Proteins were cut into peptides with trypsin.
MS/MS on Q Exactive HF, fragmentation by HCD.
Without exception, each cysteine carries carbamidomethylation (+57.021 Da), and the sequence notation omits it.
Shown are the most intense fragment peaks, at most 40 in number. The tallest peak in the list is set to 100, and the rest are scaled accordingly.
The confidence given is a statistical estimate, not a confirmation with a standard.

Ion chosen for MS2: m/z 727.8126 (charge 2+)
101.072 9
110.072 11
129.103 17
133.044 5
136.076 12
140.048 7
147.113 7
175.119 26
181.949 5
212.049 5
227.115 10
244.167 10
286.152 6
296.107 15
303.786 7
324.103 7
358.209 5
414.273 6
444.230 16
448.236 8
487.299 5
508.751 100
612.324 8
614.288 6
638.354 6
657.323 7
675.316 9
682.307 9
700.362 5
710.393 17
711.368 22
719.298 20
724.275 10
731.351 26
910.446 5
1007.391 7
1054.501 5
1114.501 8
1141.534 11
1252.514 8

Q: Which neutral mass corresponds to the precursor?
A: 1453.611 Da = 2 × (m/z − 1.00728).

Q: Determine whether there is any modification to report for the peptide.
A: No modification to report.

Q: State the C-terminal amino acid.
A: It is arginine (R).

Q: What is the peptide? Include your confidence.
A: CYDERPGECIR [almost certain]

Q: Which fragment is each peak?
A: 508.751 y8^2, 731.351 y6, 175.119 y1, 719.298 precursor-17^2, 444.230 y7^2, 296.107 a2, 136.076 immonium Y, 724.275 b5, 1114.501 y9-17, 448.236 y3, 324.103 b2, 1007.391 b8, 286.152 internal ER, 133.044 a1